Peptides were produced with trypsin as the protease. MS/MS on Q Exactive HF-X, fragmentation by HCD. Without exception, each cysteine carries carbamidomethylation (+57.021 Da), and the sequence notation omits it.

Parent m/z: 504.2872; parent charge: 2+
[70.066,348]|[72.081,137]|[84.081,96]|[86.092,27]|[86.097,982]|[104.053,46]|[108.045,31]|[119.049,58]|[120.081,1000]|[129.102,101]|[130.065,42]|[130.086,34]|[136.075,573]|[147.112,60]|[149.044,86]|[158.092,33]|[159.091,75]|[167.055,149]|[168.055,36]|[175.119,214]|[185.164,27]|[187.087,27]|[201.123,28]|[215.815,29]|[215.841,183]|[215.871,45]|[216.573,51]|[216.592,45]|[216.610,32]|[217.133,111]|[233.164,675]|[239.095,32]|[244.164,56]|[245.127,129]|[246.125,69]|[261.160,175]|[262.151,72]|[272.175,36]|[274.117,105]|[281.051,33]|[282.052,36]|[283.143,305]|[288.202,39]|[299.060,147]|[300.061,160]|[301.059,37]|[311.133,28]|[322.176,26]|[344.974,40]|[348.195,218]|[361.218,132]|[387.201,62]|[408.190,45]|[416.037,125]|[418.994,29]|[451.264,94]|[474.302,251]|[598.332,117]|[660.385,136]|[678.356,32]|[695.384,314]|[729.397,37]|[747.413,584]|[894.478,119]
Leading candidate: LFSWLVSR, firm
Calculated mass: 1006.5600 Da
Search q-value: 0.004
Ions assigned: y1+ +R = 175.119; y2+ +S = 262.151; y3+ +V = 361.218; y4+ +L = 474.302; y5+ +W = 660.385; y6+ +S = 747.413; y7+ +F = 894.478; b2+ +LF = 261.160; b3+ +S = 348.195; y1-NH3+ = 158.092; y6-H2O+ = 729.397; a2+ = 233.164; internal SW-CO = 246.125; internal SW = 274.117; internal SWL = 387.201; imm. V = 72.081; imm. L/I = 86.097; imm. F = 120.081; imm. W = 159.091